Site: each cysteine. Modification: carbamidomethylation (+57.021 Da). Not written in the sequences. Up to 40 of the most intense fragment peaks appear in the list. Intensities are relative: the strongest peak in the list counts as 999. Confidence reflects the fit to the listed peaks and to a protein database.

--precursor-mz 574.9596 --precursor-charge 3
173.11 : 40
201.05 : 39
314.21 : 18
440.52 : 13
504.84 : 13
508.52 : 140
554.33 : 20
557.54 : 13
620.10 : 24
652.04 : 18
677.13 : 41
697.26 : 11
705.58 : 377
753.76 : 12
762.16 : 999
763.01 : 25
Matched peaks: y11^2 620.10 | y12^2 677.13 | y13^2 705.58 | y14^2 762.16 | b2 201.05 | b3 314.21 | a2 173.11 | y14^3 or y4 508.52
ID: SLLGNMVEGVSKGFER
Estimated probability: 99%
Also possible: nothing close
Modified residues: none; Chemical formula: C74H123N21O24S; Error: -11.6 ppm; Intensity explained: 93%; Protein match: Large ribosomal subunit protein uL6 (rplF, P46898); Neutral mass: 1721.857 Da; Stretches of unproven order: S1-L2, M6-R16

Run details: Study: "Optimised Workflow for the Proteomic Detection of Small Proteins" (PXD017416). Organism: Bacillus subtilis subsp. subtilis str. 168. Sample details: strain: 168 trp+; material: cells (intracellular proteins); extract: Arg-C digest; method: LTQ Orbitrap Elite, CID. Ion dissociation was performed by CID. The fragment scans are low resolution (about ±0.5 m/z).